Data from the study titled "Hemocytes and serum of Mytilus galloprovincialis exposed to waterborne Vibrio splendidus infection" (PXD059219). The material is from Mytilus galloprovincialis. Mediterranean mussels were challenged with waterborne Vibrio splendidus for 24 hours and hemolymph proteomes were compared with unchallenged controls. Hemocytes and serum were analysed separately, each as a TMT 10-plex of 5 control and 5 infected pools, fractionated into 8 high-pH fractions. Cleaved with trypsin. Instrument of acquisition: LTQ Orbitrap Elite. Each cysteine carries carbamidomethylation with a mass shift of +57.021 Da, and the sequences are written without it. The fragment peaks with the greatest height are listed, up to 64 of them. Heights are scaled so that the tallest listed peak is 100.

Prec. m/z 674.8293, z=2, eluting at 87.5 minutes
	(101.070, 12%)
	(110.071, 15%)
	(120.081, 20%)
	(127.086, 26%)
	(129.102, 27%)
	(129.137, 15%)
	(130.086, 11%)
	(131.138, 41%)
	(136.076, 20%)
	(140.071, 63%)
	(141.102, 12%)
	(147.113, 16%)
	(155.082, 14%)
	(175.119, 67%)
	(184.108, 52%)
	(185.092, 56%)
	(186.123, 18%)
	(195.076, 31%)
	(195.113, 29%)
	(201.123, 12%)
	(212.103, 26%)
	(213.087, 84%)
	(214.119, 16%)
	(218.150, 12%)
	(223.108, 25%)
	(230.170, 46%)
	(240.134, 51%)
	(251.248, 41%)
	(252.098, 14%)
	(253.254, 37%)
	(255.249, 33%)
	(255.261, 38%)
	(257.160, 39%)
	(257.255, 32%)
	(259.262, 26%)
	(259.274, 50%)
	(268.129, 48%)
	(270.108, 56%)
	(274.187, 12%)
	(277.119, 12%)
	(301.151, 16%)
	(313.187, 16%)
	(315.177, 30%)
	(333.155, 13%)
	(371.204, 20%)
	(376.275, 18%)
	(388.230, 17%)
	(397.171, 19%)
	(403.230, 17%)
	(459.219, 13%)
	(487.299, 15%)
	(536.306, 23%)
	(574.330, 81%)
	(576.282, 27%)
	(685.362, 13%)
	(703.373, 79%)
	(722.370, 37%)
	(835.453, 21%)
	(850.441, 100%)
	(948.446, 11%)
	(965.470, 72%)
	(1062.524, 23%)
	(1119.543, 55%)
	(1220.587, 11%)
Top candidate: QTGPDFESVNVR (prob. 0.99)
Modifications: none
Chemical formula: C57H89N17O21
Calculated mass: 1347.6419 Da
Bond coverage: 11 of 11
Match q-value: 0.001
Protein: Uncharacterized protein (MGAL_10B036217, A0A8B6EYQ6)
Protein positions: 100-111
Species: Mytilus galloprovincialis
Neutral mass: 1347.644 Da
Labelled peaks:
- 101.070: a1
- 120.081: Imm-F
- 127.086: int. GP-28
- 155.082: int. GP
- 175.119: y1
- 186.123: int. VN-28
- 212.103: b2-18
- 213.087: b2-17
- 214.119: int. VN
- 257.160: y2-17
- 270.108: b3-17
- 274.187: y2
- 277.119: int. FE
- 301.151: int. SVN
- 313.187: int. VNV
- 371.204: y3-17
- 388.230: y3
- 487.299: y4
- 574.330: y5
- 685.362: y6-18
- 703.373: y6
- 850.441: y7
- 948.446: y8-17
- 965.470: y8
- 1062.524: y9
- 1119.543: y10
- 1220.587: y11